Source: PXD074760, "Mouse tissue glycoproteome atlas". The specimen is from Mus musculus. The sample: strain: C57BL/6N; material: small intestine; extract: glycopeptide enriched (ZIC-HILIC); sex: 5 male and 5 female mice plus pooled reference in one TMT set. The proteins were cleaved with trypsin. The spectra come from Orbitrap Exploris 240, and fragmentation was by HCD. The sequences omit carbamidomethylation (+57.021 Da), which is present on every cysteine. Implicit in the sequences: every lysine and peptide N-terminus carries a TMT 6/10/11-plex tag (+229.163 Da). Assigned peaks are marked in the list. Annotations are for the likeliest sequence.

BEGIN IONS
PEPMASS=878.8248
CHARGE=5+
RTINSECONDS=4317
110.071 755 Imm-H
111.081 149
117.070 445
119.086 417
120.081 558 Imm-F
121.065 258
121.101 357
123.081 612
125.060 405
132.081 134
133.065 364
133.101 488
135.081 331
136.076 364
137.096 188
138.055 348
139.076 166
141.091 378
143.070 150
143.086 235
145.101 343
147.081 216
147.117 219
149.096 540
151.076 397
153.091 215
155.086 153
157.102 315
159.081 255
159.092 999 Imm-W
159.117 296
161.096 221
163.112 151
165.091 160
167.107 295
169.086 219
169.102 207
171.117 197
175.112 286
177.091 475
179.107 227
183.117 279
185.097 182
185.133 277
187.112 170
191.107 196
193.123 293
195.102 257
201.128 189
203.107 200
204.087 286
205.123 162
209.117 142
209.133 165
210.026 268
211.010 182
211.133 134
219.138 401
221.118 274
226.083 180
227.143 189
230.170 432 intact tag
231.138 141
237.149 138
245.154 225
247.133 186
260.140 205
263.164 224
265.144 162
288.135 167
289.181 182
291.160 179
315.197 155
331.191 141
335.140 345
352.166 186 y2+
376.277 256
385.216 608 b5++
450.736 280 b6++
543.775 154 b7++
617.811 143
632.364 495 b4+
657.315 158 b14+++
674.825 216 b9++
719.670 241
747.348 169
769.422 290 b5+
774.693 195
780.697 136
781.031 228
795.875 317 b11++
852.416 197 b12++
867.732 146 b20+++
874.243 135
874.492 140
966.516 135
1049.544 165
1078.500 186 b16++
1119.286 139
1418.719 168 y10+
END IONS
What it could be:
#1 MTVAHMWFDNQIHEADTTENQSGVSFDKTSATWF, probability 0.90
Modifications: only the fixed ones | Formula: C189[13C]8H287N47[15N]2O61S2 | Calculated mass: 4389.0513 Da | Matched intensity: 23% | Bond coverage: 12 of 33 | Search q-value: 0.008 | Source protein: Sodium/potassium-transporting ATPase subunit alpha-1 (Atp1a1, Q8VDN2) | Organism: Mus musculus | Observed mass: 4389.088 Da | Residues the ladder does not order: M1-A4, F8-D9, N10-Q11, H13-E14, A15-D16, T17-N20, Q21-V24, S25-T32, W33-F34